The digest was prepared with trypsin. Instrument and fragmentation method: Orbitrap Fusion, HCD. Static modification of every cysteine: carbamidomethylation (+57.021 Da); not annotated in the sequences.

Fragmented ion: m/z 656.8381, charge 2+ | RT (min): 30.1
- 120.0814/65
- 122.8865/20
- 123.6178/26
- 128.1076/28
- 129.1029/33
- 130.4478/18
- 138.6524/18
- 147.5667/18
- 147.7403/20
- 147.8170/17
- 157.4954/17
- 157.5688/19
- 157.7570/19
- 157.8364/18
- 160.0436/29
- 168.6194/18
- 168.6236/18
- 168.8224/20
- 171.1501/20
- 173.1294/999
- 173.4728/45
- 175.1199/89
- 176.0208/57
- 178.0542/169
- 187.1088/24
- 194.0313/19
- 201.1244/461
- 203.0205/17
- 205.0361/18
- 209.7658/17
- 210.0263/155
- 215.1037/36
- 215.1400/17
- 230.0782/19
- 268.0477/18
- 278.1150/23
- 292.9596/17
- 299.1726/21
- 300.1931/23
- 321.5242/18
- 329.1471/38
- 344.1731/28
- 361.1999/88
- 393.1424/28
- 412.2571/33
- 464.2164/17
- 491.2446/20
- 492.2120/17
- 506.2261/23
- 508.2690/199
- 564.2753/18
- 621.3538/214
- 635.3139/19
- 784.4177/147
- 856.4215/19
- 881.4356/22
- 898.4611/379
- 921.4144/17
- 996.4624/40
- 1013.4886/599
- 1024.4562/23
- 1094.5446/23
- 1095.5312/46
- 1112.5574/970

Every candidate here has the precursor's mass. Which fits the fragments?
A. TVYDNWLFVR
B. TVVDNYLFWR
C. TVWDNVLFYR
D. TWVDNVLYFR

B fits best.

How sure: high, 99%
Identified fragments: F immonium at 120.08; a2 at 173.13; y1 at 175.12; internal-VD-CO at 187.11; b2 at 201.12; internal-VD at 215.10; internal-DN at 230.08; internal-NY at 278.12; b3 at 300.19; internal-VDN at 329.15; y2-NH3 at 344.17; y2 at 361.20; internal-DNY at 393.14; y3-NH3 at 491.24; internal-VDNY at 492.21; internal-DNYL at 506.23; y3 at 508.27; y4 at 621.35; y5 at 784.42; y6-NH3 at 881.44; y6 at 898.46; y7-NH3 at 996.46; y7 at 1013.49; y8-H2O at 1094.54; y8-NH3 at 1095.53; y8 at 1112.56